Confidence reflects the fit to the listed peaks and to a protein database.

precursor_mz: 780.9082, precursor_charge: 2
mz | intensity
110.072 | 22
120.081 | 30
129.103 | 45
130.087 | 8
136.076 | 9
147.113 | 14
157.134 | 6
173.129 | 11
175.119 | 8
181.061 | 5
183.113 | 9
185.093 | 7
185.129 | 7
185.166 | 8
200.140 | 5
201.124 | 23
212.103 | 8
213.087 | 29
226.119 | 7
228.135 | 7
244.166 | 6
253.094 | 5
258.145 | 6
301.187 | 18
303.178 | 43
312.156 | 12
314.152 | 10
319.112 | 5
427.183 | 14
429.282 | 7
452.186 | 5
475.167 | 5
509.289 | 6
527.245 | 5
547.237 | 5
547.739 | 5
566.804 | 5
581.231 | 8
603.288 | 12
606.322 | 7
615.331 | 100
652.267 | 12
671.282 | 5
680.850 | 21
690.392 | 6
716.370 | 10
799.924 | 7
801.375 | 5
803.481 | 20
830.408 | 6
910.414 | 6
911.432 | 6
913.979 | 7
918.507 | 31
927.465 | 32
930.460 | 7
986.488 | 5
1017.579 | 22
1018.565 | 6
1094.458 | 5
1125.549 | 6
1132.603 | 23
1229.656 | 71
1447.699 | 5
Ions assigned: y11^2 (615.331); y11 (1229.656); y1-18 (129.103); y8 (918.507); imm F (120.081); int. PD (213.087); b2 (201.124); y10 (1132.603); y9 (1017.579); y12^2 (680.850); y7 (803.481); y3 (301.187); int. PDVD (427.183); y1 (147.113); int. PDV (312.156); a2 (173.129); b3-18 (314.152); b2-18 (183.113); y1-17 (130.087); int. LN (228.135); y4 (429.282); int. PD-28 (185.093); y11-18^2 (606.322); y6 (690.392); y9^2 (509.289); y2 (244.166); int. LN-28 (200.140); y10^2 (566.804)
Peptide: ISMPDVDLNFKGPK
Assignment confidence: 0.90
Mods: none
Chemical formula: C70H113N17O21S
Theoretical neutral mass: 1559.8018 Da
Error: +0.1 ppm
Intensity explained: 64%
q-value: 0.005
Measured neutral mass: 1559.802 Da

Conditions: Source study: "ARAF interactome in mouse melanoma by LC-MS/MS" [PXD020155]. The sample analysed here came from Mus musculus. Conditions of this sample: strain: NRAS-mutated mouse melanoma cells; material: cultured melanoma cells; medium: HAM F-12 with 10% fetal bovine serum; extract: anti-ARAF immunoprecipitation, on-bead tryptic digest. The proteins underwent trypsin digestion. Data were collected with HCD fragmentation on Q Exactive HF-X.